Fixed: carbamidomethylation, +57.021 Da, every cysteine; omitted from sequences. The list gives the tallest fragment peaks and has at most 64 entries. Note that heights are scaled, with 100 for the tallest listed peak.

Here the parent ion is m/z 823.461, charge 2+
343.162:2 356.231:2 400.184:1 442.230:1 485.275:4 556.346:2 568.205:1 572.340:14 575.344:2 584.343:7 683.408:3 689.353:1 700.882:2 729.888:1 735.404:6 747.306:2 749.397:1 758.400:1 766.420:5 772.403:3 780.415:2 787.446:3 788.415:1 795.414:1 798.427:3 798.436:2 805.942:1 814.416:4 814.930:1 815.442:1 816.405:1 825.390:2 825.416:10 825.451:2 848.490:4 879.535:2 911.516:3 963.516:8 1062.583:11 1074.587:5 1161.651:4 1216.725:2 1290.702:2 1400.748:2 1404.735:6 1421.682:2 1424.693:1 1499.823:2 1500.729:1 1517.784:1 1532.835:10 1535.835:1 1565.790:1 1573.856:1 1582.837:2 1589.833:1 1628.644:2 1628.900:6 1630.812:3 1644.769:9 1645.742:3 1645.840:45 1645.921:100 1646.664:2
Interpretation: IKNEVVDIYPTQVK
Confidence: high
Runners-up: none
Mods: none; Formula: C75H124N18O23; Theoretical neutral mass: 1644.9087 Da; Explained intensity: 60%; Bonds covered: 11 of 13; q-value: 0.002; Peptide ends: one end was not made by the enzyme
What each peak is: 572.34 y5; 735.40 y6; 848.49 y7; 963.52 y8; 1062.58 y9; 1161.65 y10; 1290.70 y11; 1404.74 y12; 1532.84 y13; 356.23 b3; 485.28 b4; 584.34 b5; 683.41 b6; 798.44 b7; 911.52 b8; 1074.59 b9; 1400.75 b12; 700.88 b12^2; 1499.82 b13; 758.40 y13-NH3^2; 780.42 b7-H2O; 556.35 a5; 1645.92 precursor; 343.16 internal-NEV; 442.23 internal-NEVV

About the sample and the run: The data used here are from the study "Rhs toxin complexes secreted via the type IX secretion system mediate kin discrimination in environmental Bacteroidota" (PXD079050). organism=Chryseobacterium nematophagum. Recorded for this sample: material: culture supernatant (secreted proteins); genotype: wild type; time: overnight culture; extract: TCA precipitation. Cleaved with trypsin. Source instrument: timsTOF HT.